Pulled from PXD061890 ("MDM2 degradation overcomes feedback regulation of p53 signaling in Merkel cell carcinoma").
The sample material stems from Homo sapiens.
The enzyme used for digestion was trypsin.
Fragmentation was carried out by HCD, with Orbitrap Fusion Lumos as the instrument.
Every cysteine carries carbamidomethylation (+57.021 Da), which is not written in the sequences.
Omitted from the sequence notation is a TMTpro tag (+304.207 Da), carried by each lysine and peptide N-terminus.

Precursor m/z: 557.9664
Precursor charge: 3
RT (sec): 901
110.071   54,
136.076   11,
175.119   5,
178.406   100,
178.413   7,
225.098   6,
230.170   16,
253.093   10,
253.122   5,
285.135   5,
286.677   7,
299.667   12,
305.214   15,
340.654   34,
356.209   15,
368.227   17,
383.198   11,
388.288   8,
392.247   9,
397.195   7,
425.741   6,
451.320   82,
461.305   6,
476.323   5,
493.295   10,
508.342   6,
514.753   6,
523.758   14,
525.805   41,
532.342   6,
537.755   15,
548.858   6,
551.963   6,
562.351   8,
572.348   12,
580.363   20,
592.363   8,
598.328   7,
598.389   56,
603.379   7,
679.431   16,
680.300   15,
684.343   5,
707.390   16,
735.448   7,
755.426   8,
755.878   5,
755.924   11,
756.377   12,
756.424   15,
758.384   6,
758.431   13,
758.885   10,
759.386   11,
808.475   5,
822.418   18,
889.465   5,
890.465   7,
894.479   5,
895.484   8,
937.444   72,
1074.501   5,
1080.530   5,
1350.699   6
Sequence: STVDDDHFK 0.99
Modified residues: only the fixed ones
Elemental formula: C61[13C]14H116N14[15N]4O24
Calculated monoisotopic mass: 1670.8761 Da
Mass error: +0.8 ppm
Share of listed intensity explained: 44%
Protein: Replication protein A 32 kDa subunit (RPA2, P15927)
Cleavage: one end was not made by the enzyme
What each peak is:
imm. H	110.071
DH-28 internal	225.098
DH internal	253.093
HF internal	285.135
whole tag	305.214
y3(2+)	368.227
b1	392.247
y4(2+)	425.741
y1	451.320
b2	493.295
b7(2+)	537.755
precursor-18(3+)	551.963
b3	592.363
y2	598.389
b4	707.390
y3	735.448
b5	822.418
b6	937.444
b7	1074.501
y6	1080.530